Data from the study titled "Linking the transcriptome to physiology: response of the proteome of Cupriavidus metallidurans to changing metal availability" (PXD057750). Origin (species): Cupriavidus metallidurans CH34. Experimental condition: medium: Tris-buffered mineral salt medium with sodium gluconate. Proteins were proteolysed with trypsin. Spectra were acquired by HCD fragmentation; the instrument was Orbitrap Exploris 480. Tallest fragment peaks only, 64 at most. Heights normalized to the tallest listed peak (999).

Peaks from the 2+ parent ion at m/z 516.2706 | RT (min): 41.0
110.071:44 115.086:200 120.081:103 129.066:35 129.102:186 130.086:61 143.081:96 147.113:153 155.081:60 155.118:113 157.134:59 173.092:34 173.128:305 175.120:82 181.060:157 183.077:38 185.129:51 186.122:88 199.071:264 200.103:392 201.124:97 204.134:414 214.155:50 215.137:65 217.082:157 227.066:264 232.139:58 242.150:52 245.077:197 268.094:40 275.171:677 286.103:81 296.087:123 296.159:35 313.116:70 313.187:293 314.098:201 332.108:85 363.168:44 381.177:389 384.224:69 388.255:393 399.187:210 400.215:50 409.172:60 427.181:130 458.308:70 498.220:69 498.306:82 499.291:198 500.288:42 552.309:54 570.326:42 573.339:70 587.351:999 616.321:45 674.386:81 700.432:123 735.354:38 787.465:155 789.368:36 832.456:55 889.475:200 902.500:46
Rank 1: EDSIAQIAGK (99%)
Mods: none
Elemental formula: C43H74N12O17
Theoretical neutral mass: 1030.5295 Da
Mass error: -2.8 ppm
Explained intensity: 65%
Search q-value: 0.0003
Species: Cupriavidus metallidurans
Neutral mass: 1030.527 Da
Peak assignments:
int. AG: 129.066
y1-H2O: 129.102
y1-NH3: 130.086
y1: 147.113
int. IA-CO: 157.134
int. SI-CO: 173.128
int. IA: 185.129
y2-H2O: 186.122
int. AQ: 200.103
int. SI: 201.124
y2: 204.134
int. QI-CO: 214.155
a2: 217.082
b2-H2O: 227.066
int. QI: 242.150
b2: 245.077
y3: 275.171
int. IAQ: 313.187
b3-H2O: 314.098
b3: 332.108
int. AQIA: 384.224
y4: 388.255
b4-H2O: 427.181
b5-H2O: 498.220
y5-NH3: 499.291
y6-NH3: 570.326
y6: 587.351
y7: 700.432
y8: 787.465
y9: 902.500